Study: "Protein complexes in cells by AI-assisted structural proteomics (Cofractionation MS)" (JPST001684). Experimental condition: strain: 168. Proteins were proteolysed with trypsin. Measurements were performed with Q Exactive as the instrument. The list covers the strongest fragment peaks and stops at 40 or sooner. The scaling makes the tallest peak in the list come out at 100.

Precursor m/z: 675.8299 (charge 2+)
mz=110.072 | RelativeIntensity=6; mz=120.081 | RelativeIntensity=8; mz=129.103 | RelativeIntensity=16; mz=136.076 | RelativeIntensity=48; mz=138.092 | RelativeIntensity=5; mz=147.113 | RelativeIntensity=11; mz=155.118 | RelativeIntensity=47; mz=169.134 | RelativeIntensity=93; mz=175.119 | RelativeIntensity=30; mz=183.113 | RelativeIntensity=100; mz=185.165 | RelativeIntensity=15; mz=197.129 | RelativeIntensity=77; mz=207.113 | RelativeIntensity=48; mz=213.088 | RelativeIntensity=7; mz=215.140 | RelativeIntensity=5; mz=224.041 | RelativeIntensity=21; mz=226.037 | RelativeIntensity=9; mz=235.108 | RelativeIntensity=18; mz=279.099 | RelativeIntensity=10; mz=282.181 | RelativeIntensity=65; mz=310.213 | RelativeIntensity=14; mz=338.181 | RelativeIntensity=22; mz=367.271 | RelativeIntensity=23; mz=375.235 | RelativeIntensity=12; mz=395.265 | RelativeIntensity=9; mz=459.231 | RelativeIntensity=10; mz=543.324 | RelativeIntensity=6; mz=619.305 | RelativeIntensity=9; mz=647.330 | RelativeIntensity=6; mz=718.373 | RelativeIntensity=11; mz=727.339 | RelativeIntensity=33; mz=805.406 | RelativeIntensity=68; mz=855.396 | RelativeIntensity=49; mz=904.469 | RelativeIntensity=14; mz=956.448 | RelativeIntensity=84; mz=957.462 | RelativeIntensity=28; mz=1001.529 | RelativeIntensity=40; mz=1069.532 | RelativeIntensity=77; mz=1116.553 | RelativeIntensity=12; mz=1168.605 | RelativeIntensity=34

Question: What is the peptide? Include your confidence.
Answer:
#1 AYDPVSVEDISR (prob. 99%)

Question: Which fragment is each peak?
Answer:
immonium Y 136.08
y1 175.12
a2 207.11
b2 235.11
y3 375.24
y5 619.31
y6 718.37
y7 805.41
y8 904.47
y9 1001.53
y10 1116.55

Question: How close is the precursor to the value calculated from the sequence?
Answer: The mass error is -0.8 ppm, as the calculated m/z is 675.8304.